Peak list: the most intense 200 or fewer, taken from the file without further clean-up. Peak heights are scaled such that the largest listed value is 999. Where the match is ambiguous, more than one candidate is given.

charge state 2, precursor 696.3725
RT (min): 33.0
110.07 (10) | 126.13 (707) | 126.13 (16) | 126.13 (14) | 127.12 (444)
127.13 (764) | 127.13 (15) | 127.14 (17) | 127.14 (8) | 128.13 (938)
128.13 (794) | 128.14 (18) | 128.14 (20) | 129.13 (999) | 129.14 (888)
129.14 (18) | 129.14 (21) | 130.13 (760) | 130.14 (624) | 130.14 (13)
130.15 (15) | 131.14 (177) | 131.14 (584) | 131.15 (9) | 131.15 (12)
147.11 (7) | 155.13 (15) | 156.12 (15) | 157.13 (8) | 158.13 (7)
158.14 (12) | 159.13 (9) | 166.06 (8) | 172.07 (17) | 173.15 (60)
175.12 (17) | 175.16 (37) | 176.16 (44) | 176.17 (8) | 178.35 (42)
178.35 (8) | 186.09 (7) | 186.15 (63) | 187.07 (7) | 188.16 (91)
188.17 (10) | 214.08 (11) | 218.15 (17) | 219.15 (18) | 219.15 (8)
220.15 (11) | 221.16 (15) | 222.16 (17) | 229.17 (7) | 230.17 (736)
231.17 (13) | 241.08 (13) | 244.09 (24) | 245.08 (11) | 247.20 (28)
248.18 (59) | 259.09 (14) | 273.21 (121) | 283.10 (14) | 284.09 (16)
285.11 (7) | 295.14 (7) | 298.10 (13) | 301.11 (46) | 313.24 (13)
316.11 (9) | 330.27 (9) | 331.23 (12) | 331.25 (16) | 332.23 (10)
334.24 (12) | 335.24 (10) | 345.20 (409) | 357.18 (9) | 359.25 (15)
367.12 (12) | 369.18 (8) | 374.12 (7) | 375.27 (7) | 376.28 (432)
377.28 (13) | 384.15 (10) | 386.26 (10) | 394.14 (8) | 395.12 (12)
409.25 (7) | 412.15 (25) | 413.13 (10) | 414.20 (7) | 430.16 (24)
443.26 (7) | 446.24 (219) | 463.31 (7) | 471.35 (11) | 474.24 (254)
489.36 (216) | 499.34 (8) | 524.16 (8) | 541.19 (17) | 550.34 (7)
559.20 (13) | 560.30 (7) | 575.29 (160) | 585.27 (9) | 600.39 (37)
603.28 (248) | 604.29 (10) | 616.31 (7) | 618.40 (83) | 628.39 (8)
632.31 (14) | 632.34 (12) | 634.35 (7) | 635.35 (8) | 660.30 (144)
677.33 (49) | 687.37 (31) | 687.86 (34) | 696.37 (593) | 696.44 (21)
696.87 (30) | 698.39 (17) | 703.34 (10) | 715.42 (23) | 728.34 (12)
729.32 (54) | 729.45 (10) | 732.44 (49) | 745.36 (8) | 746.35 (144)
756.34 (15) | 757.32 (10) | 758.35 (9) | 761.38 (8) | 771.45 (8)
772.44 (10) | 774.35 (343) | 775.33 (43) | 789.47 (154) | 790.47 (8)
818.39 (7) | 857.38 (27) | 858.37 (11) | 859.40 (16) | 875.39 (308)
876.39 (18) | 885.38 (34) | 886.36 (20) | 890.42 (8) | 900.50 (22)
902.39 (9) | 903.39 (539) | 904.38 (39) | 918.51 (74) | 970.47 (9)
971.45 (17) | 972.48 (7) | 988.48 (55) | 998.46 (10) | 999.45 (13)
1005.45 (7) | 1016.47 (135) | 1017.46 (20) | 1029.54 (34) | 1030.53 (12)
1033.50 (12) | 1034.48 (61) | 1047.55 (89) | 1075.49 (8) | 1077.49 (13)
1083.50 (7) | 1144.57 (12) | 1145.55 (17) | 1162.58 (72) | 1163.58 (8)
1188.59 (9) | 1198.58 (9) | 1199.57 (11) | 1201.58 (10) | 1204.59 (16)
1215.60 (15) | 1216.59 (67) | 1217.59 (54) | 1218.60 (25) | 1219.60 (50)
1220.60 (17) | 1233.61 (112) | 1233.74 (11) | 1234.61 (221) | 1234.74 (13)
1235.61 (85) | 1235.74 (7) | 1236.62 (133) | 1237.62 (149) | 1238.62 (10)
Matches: {"[TMT6plex]-DEEGNEIK[TMT6plex]": "secure"}
PTMs: a TMT 6/10/11-plex tag on the N-terminus and a TMT 6/10/11-plex tag on K8
Theoretical neutral mass: 1390.7346 Da
Mass error: -3.0 ppm
Explained intensity: 83%
Bond coverage: 7 of 7
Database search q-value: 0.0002
Assigned peaks: 376.28 [y1], 489.36 [y2], 618.40 [y3], 732.44 [y4], 789.47 [y5], 918.51 [y6], 1047.55 [y7], 345.20 [b1], 474.24 [b2], 603.28 [b3], 660.30 [b4], 774.35 [b5], 903.39 [b6], 1016.47 [b7], 359.25 [y1-NH3], 471.35 [y2-H2O], 600.39 [y3-H2O], 715.42 [y4-NH3], 771.45 [y5-H2O], 772.44 [y5-NH3], 900.50 [y6-H2O], 1029.54 [y7-H2O], 1030.53 [y7-NH3], 585.27 [b3-H2O], 756.34 [b5-H2O], 757.32 [b5-NH3], 885.38 [b6-H2O], 886.36 [b6-NH3], 998.46 [b7-H2O], 999.45 [b7-NH3], 446.24 [a2], 575.29 [a3], 632.31 [a4], 746.35 [a5], 875.39 [a6], 988.48 [a7], 687.37 [precursor-H2O++], 687.86 [precursor-NH3++], 696.37 [precursor++], 172.07 [GN internal], 187.07 [EG internal], 241.08 [EE-H2O internal], 244.09 [NE internal], 259.09 [EE internal], 283.10 [EGN-H2O internal], 298.10 [EEG-H2O internal], 301.11 [EGN internal], 316.11 [EEG internal], 357.18 [NEI internal], 414.20 [GNEI internal], 430.16 [EEGN internal], 230.17 [tag ion], 126.13 [reporter ion], 126.13 [reporter ion], 126.13 [reporter ion], 127.12 [reporter ion], 127.13 [reporter ion], 127.13 [reporter ion], 127.14 [reporter ion], 127.14 [reporter ion], 128.13 [reporter ion], 128.13 [reporter ion], 128.14 [reporter ion], 128.14 [reporter ion], 129.13 [reporter ion], 129.14 [reporter ion], 129.14 [reporter ion], 129.14 [reporter ion], 130.13 [reporter ion], 130.14 [reporter ion], 130.14 [reporter ion], 130.15 [reporter ion], 131.14 [reporter ion], 131.14 [reporter ion], 131.15 [reporter ion], 131.15 [reporter ion], 231.17 [tag ion iso1], 377.28 [y1 iso1], 604.29 [b3 iso1], 696.87 [precursor++ iso1], 790.47 [y5 iso1], 876.39 [a6 iso1], 904.38 [b6 iso1]

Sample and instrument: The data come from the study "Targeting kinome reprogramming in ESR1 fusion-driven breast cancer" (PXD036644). Species listed for the study: Homo sapiens and Mus musculus. Cryo-pulverized tumors lysed in 8M urea, LysC/trypsin digested, TMT11 labelled, high-pH RP fractionated (96 to 25 fractions); Fe-NTA phosphopeptide enrichment; Easy-nLC 1200 with Orbitrap Fusion Lumos, HCD. Sample conditions: material: patient-derived xenograft tumor; clinical group: ER-positive breast cancer; fraction: 04. Proteins were digested with trypsin. Peptide fragmentation: HCD.